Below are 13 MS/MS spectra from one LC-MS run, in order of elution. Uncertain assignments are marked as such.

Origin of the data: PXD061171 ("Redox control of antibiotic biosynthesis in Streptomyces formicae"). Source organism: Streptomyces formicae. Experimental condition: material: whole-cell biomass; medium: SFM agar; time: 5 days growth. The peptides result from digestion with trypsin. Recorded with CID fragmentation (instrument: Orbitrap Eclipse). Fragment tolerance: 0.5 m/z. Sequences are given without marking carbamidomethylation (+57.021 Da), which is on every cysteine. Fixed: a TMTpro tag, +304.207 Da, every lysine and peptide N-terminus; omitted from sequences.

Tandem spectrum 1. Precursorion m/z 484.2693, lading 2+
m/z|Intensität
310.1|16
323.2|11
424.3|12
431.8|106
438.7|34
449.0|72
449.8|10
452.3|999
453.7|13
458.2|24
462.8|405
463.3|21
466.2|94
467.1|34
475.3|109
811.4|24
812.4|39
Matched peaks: none
Candidate sequences: none found

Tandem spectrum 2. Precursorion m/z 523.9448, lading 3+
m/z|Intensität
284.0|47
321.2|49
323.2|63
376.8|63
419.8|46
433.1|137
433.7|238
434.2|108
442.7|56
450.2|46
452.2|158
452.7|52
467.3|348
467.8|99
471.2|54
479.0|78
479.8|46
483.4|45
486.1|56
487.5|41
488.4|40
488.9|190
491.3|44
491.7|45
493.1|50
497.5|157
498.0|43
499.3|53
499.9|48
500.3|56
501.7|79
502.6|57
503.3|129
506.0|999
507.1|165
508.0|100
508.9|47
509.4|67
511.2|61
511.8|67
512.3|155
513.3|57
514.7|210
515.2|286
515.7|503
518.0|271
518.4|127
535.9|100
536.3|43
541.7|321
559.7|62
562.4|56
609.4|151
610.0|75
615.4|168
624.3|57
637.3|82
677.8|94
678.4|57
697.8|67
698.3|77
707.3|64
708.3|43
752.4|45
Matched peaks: none
Candidate sequences: no peptide assigned

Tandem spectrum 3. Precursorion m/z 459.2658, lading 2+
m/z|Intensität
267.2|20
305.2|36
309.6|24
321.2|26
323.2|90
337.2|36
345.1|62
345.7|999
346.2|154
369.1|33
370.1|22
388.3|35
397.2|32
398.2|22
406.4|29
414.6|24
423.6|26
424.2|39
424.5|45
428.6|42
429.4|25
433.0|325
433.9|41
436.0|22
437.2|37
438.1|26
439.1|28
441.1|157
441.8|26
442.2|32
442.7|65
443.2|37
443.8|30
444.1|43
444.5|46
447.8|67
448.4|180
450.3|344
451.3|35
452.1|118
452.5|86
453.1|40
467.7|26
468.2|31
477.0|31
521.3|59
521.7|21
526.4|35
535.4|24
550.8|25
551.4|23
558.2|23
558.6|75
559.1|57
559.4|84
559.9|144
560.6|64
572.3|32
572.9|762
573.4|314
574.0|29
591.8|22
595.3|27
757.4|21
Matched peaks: none
Candidate sequences: unknown

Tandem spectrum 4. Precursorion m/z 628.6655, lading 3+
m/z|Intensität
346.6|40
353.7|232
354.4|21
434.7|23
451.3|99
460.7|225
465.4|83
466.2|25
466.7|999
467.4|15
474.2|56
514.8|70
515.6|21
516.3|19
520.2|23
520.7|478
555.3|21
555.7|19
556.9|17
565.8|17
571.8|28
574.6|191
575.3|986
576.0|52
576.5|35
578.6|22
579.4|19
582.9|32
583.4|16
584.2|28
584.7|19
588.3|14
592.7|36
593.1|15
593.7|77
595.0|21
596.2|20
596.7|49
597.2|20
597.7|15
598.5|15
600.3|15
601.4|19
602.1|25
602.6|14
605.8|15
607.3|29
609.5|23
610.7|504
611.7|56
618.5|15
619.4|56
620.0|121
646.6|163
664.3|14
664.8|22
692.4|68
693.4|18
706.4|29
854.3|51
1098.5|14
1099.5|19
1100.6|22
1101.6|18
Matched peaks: none
Candidate sequences: no peptide assigned

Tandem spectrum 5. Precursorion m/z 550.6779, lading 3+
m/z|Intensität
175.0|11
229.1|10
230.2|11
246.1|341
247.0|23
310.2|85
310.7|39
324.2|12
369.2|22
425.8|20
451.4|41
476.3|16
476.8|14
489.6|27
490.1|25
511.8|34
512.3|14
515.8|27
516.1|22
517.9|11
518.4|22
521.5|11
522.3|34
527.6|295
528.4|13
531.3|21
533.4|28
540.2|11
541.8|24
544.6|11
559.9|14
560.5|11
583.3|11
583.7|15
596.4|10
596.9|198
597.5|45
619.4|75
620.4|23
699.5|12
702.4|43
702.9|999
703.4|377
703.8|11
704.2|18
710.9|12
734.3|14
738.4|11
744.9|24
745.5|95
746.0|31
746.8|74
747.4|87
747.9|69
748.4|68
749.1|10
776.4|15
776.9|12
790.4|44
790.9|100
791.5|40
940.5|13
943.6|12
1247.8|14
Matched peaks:
| m/z | ion |
|---|---|
| 246.1 | y2 |
| 369.2 | b1 2+ |
| 425.8 | b2 2+ |
| 511.8 | b4 2+ |
| 596.9 | b6 2+ |
| 702.9 | b8 2+ |
Candidate sequences:
- KLTAAVPDAR - 85%
Calculated monoisotopic mass: 1649.0121 Da
Intensity explained: 42%
Protein: Penicillin amidase (KY5_7669c, A0A291QME1)
Organism: Streptomyces formicae

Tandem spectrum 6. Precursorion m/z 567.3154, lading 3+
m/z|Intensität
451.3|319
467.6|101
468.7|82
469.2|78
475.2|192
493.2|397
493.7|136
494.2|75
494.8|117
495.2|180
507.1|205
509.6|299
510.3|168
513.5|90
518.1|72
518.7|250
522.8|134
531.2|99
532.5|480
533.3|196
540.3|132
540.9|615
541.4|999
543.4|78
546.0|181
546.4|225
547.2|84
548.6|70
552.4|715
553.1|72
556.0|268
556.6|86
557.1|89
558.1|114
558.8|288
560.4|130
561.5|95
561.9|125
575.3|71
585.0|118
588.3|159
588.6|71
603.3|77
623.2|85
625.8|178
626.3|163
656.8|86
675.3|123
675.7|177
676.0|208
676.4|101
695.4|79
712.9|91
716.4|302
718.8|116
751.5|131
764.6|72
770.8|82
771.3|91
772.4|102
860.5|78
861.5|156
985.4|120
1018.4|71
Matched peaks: none
Candidate sequences: no confident match

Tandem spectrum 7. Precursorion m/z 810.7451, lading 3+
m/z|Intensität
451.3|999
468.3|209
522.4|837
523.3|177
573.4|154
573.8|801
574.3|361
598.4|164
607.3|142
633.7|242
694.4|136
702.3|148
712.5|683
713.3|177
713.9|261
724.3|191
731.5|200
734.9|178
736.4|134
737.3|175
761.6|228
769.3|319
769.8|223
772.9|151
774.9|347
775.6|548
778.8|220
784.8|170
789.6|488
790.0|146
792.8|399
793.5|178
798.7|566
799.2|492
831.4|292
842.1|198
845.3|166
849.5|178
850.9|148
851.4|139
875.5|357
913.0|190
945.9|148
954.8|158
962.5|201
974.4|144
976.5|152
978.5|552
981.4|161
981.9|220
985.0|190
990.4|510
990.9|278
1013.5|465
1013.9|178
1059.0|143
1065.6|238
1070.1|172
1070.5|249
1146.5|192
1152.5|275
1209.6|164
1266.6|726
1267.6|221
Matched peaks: none
Candidate sequences: no peptide assigned

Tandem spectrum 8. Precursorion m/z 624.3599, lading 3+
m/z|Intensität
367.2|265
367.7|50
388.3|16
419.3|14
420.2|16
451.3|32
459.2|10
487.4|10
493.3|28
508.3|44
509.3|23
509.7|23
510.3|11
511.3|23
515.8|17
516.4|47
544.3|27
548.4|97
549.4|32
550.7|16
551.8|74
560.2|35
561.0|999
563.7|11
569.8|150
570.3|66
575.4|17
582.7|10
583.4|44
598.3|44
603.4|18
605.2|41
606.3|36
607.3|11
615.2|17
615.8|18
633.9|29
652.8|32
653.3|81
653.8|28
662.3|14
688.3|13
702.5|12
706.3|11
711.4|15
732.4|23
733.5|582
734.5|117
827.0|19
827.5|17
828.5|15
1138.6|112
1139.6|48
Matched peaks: none
Candidate sequences: unassigned

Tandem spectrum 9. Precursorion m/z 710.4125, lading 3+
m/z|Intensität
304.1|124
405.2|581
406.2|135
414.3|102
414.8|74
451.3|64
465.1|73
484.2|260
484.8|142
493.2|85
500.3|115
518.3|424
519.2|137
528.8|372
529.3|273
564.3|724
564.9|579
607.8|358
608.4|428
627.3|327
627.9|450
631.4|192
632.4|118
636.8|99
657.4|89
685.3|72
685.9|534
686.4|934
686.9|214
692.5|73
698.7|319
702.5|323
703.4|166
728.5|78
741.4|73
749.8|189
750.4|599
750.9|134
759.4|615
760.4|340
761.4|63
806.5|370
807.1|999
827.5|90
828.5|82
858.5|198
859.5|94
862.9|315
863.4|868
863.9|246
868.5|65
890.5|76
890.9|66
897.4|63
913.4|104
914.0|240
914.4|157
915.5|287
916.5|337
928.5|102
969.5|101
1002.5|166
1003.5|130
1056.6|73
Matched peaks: none
Candidate sequences: unassigned

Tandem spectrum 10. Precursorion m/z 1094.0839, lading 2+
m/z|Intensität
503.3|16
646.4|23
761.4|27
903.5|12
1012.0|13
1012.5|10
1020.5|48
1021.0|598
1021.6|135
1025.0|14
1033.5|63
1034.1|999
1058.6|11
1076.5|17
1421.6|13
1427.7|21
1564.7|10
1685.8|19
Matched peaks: none
Candidate sequences: not identified

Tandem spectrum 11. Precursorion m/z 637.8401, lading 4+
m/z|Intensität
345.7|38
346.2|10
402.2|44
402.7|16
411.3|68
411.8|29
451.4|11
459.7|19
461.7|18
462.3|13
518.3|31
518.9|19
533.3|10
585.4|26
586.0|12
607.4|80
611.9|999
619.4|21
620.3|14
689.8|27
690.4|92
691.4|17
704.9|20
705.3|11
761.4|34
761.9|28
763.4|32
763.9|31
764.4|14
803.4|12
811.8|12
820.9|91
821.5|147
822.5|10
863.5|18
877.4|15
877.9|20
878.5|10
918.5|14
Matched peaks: none
Candidate sequences: no confident match

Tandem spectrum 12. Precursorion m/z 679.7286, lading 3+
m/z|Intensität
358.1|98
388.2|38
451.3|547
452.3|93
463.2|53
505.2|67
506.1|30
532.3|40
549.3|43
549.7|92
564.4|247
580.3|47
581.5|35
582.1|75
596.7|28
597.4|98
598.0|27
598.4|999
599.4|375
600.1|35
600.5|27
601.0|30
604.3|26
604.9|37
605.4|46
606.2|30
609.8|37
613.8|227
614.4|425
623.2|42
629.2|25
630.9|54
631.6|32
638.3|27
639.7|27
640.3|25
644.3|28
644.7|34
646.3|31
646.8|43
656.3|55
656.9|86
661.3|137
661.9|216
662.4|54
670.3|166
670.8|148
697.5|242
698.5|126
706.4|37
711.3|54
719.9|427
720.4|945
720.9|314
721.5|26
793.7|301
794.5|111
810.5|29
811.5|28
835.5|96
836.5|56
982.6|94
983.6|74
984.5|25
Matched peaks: none
Candidate sequences: no confident match

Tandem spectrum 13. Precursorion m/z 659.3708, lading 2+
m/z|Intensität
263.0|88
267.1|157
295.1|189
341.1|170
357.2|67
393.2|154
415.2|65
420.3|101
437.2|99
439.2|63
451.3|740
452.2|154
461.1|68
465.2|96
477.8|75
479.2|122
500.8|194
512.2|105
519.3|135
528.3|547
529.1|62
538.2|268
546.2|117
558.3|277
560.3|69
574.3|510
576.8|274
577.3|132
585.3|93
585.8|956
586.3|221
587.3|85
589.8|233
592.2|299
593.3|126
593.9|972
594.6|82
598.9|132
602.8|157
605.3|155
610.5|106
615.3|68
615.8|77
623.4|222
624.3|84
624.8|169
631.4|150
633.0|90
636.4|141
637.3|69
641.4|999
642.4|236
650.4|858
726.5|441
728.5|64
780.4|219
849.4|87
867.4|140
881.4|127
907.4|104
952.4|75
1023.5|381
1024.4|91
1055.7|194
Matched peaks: none
Candidate sequences: not identified